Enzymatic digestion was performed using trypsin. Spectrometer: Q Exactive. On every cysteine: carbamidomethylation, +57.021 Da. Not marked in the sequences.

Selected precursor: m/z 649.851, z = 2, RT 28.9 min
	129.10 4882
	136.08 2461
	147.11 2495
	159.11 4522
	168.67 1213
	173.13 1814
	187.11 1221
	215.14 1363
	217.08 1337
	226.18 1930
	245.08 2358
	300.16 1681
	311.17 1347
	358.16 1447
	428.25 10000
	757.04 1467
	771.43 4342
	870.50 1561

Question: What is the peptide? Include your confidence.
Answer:
* EDLAVQSKPPSK (99%)

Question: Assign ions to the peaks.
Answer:
428.25 y4
129.10 y1-H2O
771.43 y7
147.11 y1
245.08 b2
300.16 internal DLA
870.50 y8
358.16 b3
217.08 a2